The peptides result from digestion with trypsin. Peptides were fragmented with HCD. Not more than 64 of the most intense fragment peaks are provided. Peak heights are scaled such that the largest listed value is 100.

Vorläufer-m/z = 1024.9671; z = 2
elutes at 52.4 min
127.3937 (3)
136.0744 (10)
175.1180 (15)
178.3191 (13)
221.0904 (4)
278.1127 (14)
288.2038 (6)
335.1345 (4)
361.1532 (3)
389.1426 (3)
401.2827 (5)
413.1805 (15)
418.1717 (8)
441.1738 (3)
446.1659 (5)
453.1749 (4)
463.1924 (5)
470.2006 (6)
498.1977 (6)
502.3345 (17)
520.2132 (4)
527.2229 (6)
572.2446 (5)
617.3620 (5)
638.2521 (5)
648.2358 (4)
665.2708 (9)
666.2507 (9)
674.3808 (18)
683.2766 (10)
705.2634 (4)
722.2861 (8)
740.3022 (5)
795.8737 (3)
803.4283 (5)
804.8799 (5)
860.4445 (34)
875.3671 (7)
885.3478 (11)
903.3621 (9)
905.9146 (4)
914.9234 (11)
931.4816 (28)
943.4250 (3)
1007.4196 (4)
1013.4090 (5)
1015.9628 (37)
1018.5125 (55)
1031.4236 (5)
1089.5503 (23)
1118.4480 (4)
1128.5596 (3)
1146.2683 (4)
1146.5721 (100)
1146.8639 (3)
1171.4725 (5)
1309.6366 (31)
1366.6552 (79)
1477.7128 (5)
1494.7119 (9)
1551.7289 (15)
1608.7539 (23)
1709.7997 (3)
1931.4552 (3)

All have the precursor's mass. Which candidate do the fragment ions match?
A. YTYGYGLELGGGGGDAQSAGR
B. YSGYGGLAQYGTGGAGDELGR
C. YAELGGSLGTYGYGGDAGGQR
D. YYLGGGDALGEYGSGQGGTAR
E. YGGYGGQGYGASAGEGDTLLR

Result: E, YGGYGGQGYGASAGEGDTLLR.

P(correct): 0.99
Labelled peaks:
| m/z | ion |
|---|---|
| 1146.5721 | y12 |
| 1366.6552 | y14 |
| 1018.5125 | y10 |
| 1015.9628 | parent-18^2 |
| 860.4445 | y8 |
| 1309.6366 | y13 |
| 931.4816 | y9 |
| 1089.5503 | y11 |
| 1608.7539 | y17 |
| 674.3808 | y6 |
| 502.3345 | y4 |
| 1551.7289 | y16 |
| 413.1805 | a4 |
| 175.1180 | y1 |
| 278.1127 | b3 |
| 885.3478 | b9-18 |
| 914.9234 | y19^2 |
| 683.2766 | b7 |
| 136.0744 | imm. Y |
| 1494.7119 | y15 |
| 666.2507 | b7-17 |
| 665.2708 | b7-18 |
| 903.3621 | b9 |
| 722.2861 | b8-18 |
| 875.3671 | a9 |
| 470.2006 | a5 |
| 288.2038 | y2 |
| 498.1977 | b5 |
| 617.3620 | y5 |
| 803.4283 | y7 |
| 1031.4236 | b11 |
| 740.3022 | b8 |
| 1171.4725 | b13-18 |
| 401.2827 | y3 |
| 1013.4090 | b11-18 |
| 804.8799 | y17^2 |
| 1118.4480 | b12 |
| 221.0904 | b2 |
| 905.9146 | y19-18^2 |
| 335.1345 | internal GGYG |
| 1128.5596 | y12-18 |
| 943.4250 | y20^2 |
| 795.8737 | y17-18^2 |
| 441.1738 | b4 |